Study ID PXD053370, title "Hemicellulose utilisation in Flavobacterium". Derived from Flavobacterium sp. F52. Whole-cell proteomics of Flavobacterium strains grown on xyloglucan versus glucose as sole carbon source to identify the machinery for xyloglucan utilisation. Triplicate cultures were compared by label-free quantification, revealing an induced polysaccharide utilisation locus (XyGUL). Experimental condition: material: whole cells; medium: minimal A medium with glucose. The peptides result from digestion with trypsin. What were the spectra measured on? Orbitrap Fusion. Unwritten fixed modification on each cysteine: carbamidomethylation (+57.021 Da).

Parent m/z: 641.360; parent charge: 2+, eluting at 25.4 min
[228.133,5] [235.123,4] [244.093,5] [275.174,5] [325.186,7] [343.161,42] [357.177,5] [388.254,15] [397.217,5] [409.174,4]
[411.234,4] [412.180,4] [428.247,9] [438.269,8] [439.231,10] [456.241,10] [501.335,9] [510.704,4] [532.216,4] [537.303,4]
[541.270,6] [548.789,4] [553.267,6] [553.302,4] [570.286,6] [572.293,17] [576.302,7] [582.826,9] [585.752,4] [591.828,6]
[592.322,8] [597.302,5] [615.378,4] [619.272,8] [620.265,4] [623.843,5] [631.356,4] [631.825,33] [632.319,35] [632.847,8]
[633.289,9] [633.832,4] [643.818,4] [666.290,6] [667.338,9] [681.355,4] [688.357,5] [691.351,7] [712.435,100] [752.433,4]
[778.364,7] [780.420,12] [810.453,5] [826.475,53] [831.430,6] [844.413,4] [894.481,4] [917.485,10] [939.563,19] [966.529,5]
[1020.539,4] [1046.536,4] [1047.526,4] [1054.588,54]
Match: VQDINPNLIQK [firm, 99%]
Modifications: none | Elemental formula: C56H96N16O18 | Explained intensity: 59% | Order taken from the database: Q10-K11
Interpreted peaks: {"228.133": "b2", "244.093": "QD internal", "275.174": "y2", "325.186": "INP internal", "343.161": "b3", "357.177": "QDI internal", "388.254": "y3", "428.247": "a4", "438.269": "PNLI internal", "439.231": "INPN internal", "456.241": "b4", "501.335": "y4", "553.267": "b5-NH3", "570.286": "b5", "582.826": "y10-H2O++", "591.828": "y10++", "615.378": "y5", "632.847": "prec-NH3++", "667.338": "b6", "712.435": "y6", "826.475": "y7", "939.563": "y8", "1054.588": "y9"}